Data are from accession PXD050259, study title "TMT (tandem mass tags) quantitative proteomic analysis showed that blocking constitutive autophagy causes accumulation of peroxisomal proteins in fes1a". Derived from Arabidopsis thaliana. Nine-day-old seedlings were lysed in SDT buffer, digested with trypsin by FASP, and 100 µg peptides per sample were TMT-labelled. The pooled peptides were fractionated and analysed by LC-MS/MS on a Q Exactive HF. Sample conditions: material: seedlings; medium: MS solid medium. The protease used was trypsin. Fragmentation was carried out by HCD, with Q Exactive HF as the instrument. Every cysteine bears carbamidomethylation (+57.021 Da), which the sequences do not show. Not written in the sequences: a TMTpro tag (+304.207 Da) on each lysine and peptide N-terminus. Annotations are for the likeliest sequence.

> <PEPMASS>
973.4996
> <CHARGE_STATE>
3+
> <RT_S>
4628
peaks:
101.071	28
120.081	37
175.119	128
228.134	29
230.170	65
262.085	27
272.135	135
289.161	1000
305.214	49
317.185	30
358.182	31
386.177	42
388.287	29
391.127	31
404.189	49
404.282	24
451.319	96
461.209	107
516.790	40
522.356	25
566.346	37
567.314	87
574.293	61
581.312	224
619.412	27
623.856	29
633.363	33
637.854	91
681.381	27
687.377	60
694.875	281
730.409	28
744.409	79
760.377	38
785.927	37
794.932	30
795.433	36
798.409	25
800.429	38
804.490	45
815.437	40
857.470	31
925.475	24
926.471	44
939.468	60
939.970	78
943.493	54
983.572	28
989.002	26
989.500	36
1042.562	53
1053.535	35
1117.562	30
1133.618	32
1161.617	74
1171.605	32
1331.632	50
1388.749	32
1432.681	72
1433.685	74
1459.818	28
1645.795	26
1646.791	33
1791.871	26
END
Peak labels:
y1 +R 175.119
y2 +N 289.161
b3 +GRD 633.363
b3 2+ 317.185
b7 2+ 516.790
b8 +E 1161.617
b8 2+ 581.312
b9 2+ +I 637.854
b10 +N 1388.749
b10 2+ 694.875
b11 2+ +V 744.409
b12 2+ +T 794.932
b14 2+ +CE 939.468
b15 2+ +V 989.002
y2-NH3 272.135
y3-NH3 386.177
y8-NH3 925.475
b12-H2O 2+ 785.927
a8 1133.618
IN internal 228.134
TC internal 262.085
TCE internal 391.127
imm(Q) 101.071
whole tag 305.214
b12 2+ iso1 795.433
b14 2+ iso1 939.970
b15 2+ iso1 989.500
First choice: GRDTLGQEINVTCEVQQLLGNNR (90%)
Modified residues: only the fixed ones
Elemental formula: C114[13C]7H205N37[15N]2O42S
Error: -7.9 ppm
Cleavages seen: 11 of 22
Protein match: ATP synthase subunit beta, chloroplastic (atpB, P19366)
Protein positions: 51-73
Order not shown by the fragments: G1-D3, T4-Q7, C13-E14, Q16-N21